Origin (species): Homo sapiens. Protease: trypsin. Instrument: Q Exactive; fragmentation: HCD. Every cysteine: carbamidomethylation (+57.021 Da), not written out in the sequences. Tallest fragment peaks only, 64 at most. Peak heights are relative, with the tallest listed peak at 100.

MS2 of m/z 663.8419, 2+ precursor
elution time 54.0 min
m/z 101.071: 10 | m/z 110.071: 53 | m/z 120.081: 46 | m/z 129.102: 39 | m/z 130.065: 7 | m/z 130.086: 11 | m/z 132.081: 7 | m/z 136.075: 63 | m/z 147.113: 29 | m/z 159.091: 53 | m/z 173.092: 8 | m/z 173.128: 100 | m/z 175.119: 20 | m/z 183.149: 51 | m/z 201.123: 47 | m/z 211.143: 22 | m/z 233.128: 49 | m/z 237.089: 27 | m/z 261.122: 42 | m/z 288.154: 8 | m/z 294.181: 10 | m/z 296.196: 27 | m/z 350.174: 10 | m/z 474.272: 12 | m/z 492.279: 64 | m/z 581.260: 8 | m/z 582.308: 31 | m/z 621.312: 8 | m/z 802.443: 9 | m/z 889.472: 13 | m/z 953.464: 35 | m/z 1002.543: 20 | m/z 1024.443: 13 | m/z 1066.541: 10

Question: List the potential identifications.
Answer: YPLSGM(+15.99)GLPTFK
Certainty: secure
Next best: none close

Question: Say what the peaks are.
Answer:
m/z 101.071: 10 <n/a> | m/z 110.071: 53 <n/a> | m/z 120.081: 46 <immonium F> | m/z 129.102: 39 <y1-H2O> | m/z 130.065: 7 <n/a> | m/z 130.086: 11 <y1-NH3> | m/z 132.081: 7 <n/a> | m/z 136.075: 63 <immonium Y> | m/z 147.113: 29 <y1> | m/z 159.091: 53 <n/a> | m/z 173.092: 8 <n/a> | m/z 173.128: 100 <int LS-CO> | m/z 175.119: 20 <n/a> | m/z 183.149: 51 <int PL-CO> | m/z 201.123: 47 <int LS> | m/z 211.143: 22 <int PL> | m/z 233.128: 49 <a2> | m/z 237.089: 27 <n/a> | m/z 261.122: 42 <b2> | m/z 288.154: 8 <n/a> | m/z 294.181: 10 <y2> | m/z 296.196: 27 <n/a> | m/z 350.174: 10 <n/a> | m/z 474.272: 12 <y4-H2O> | m/z 492.279: 64 <y4> | m/z 581.260: 8 <n/a> | m/z 582.308: 31 <y11++> | m/z 621.312: 8 <n/a> | m/z 802.443: 9 <y8-CH4SO> | m/z 889.472: 13 <y9-CH4SO> | m/z 953.464: 35 <y9> | m/z 1002.543: 20 <n/a> | m/z 1024.443: 13 <n/a> | m/z 1066.541: 10 <n/a>

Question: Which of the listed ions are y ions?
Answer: y1, y2, y4, y9 and y11.

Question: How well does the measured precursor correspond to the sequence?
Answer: Taking 663.8418 as the calculated m/z, the error equals +0.2 ppm.

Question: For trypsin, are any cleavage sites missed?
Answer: Missed sites: 0.